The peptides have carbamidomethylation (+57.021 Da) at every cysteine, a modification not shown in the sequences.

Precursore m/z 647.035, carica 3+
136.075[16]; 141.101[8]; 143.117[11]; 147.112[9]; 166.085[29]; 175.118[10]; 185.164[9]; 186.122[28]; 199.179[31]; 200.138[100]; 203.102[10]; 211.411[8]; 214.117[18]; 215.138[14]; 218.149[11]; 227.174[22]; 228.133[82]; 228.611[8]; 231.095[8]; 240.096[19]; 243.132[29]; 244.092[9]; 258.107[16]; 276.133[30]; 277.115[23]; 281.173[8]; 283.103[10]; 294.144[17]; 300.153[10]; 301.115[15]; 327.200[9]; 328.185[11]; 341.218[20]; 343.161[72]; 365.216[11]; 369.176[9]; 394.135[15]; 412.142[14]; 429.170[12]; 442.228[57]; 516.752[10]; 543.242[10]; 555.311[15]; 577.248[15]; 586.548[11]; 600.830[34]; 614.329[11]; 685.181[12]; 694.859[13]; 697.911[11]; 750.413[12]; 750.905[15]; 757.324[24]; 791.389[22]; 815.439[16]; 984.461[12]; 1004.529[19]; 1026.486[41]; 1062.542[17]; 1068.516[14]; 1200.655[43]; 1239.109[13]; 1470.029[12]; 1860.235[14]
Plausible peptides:
1. IINVIGEPVDEKGPIFAK - high, 90%
Modified residues: none; Formula: C90H147N21O26; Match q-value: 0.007; Order not fixed by the main ion series: V4-E7, P8-V9, D10-I15
Matched peaks: 200.138: y2-H2O, 1200.655: y11, 600.830: y11^2, 199.179: a2, 227.174: b2, 341.218: b3, 1004.529: y9, 365.216: y3, 218.149: y2, 147.112: y1

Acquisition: Sample details: organism: bacterioplankton community (unclassified bacteria); material: seawater, 0.2-3 µm filter fraction (free-living bacteria); setting: coastal North Sea, 1 m depth, spring phytoplankton bloom; time: sampling day 7; time of day: 9 pm (late); fraction: gel slice 20. Cleavage enzyme: trypsin. Precursors were fragmented using HCD; instrument: Q Exactive.